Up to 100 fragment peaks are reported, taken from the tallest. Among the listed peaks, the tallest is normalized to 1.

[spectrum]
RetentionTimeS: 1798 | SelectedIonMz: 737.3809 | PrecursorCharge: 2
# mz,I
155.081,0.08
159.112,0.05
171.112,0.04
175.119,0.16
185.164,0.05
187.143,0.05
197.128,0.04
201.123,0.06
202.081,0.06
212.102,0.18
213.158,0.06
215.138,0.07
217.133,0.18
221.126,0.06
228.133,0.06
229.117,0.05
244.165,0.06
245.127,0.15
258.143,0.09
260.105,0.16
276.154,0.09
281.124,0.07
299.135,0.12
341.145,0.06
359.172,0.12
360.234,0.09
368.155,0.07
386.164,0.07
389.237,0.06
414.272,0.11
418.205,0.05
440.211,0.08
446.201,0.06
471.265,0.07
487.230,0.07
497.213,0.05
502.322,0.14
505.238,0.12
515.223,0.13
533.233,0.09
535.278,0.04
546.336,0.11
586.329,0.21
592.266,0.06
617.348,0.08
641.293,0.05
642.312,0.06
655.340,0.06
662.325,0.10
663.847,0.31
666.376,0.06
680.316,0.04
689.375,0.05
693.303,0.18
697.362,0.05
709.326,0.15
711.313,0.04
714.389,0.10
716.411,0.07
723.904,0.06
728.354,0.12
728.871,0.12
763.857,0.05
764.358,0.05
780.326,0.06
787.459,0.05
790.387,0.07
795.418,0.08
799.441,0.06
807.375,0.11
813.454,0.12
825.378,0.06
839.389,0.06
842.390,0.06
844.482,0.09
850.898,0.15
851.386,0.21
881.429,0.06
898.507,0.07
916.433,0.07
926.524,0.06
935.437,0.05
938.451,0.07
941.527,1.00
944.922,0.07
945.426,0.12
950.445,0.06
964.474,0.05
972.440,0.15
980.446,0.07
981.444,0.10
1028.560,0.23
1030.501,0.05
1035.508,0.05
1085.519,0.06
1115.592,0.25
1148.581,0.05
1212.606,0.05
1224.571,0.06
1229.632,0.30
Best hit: FPNSSPGAVDLLEK, 0.99
Chemical formula: C66H104N16O22 | Calculated mass: 1472.7511 Da | Precursor mass error: -2.6 ppm | Intensity explained: 51% | Bonds covered: 12 of 13 | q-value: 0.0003 | Measured neutral mass: 1472.747 Da | Order not shown by the fragments: E13-K14
Assigned peaks: 941.53 is y9, 663.85 is y13^2+, 1229.63 is y12, 1115.59 is y11, 1028.56 is y10, 217.13 is a2, 212.10 is PN internal, 245.13 is b2, 972.44 is b10, 502.32 is y4, 515.22 is b5-H2O, 728.87 is precursor-NH3^2+, 359.17 is b3, 505.24 is a5, 299.14 is PNS internal, 258.14 is y2-H2O, 533.23 is b5, 844.48 is y8, 276.15 is y2, 617.35 is y5, 440.21 is PGAVD internal, 155.08 is PG internal, 386.16 is PNSS internal, 471.27 is y9^2+, 716.41 is y6, 281.12 is PNS-H2O internal, 202.08 is NS internal, 389.24 is y3, 446.20 is b4, 201.12 is DL-CO internal, 228.13 is GAV internal, 655.34 is y13-NH3^2+, 1085.52 is b11, 229.12 is DL internal, 787.46 is y7, 418.21 is a4, 1212.61 is y12-NH3, 171.11 is AV internal

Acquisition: The sample originates from Nicotiana benthamiana. The sample: material: leaf; treatment: vehicle (DMSO). Digestion was done with trypsin. The instrument was Q Exactive, and the fragmentation method was HCD.